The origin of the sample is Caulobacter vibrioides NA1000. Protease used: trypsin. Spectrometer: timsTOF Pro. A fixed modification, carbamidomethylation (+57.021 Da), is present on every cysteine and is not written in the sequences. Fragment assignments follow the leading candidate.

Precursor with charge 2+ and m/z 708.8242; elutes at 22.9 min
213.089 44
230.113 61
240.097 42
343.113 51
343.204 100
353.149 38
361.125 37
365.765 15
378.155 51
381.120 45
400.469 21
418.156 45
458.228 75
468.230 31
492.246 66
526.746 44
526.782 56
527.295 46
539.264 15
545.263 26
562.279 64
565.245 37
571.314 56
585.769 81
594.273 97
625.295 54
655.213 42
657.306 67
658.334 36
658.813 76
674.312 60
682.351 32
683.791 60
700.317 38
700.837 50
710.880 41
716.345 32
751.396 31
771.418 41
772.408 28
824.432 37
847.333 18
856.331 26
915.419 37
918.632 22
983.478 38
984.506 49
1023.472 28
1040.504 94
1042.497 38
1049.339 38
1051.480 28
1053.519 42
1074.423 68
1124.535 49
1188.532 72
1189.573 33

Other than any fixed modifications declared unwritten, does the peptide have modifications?
Affirmative: oxidation on M3.

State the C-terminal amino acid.
Arginine, R.

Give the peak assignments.
213.089 b2-NH3, 230.113 b2, 343.204 y3, 458.228 y4, 492.246 y9^2+, 571.314 y5, 585.769 y11-NH3^2+, 594.273 y11^2+, 682.351 y6-H2O, 700.317 precursor-NH3^2+, 983.478 y9, 1023.472 y10-NH3, 1040.504 y10, 1074.423 b10

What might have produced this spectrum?
TQM(+15.99)GPDAEIDAPR
P(correct): 99%
Next best: n/a

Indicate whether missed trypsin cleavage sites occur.
Missed sites: 0.

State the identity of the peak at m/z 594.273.
The peak at m/z 594.273 is the ion y11^2+, which here means the last 11 residues (MGPDAEIDAPR), charge 2+.